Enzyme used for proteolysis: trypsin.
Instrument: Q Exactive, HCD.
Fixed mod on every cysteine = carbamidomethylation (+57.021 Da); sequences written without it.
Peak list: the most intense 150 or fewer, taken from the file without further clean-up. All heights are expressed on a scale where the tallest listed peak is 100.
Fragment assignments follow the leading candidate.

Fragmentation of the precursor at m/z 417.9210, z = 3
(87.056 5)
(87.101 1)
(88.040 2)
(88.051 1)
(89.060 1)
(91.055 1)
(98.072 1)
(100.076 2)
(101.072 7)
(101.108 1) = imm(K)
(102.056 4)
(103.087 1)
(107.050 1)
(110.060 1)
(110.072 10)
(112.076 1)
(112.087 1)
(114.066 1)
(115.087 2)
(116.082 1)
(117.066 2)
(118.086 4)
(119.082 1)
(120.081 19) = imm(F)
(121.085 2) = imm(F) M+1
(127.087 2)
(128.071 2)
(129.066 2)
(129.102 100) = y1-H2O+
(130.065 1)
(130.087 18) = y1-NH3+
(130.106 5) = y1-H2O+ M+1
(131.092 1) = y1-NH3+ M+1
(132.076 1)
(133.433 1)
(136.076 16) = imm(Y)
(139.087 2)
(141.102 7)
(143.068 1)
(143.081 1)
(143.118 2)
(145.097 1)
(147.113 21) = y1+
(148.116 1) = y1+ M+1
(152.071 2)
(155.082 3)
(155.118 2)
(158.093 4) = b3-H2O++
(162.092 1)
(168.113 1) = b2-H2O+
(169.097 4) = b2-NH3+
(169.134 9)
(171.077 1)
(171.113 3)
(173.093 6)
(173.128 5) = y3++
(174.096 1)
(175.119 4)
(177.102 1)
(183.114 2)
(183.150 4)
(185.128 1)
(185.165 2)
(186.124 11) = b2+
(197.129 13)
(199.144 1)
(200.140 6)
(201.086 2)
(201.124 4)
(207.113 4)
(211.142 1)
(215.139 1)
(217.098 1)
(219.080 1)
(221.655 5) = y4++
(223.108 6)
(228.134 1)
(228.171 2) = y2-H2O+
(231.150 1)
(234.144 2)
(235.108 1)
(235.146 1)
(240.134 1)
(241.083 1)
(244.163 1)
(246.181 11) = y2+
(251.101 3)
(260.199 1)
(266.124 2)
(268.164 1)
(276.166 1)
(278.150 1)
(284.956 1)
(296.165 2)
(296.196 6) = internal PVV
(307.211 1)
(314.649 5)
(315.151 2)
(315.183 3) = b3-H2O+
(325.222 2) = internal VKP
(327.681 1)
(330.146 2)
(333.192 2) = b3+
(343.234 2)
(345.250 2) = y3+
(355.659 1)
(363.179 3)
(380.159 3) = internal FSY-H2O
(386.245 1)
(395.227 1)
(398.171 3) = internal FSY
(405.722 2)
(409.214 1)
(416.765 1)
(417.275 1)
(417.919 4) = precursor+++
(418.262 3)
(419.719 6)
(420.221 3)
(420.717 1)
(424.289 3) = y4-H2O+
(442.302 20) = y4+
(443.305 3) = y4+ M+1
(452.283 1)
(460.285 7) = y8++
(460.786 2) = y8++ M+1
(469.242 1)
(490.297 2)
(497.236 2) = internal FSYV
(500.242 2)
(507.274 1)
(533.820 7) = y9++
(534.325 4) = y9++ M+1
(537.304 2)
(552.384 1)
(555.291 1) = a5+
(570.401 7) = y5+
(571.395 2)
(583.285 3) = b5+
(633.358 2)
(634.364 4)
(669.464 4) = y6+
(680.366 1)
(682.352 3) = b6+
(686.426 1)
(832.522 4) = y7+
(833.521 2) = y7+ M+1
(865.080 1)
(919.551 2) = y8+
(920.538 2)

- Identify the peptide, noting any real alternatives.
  {"GKFSYVKPVVK": "99%"}

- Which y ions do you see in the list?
  y1, y2, y3, y4, y5, y6, y7, y8 and y9.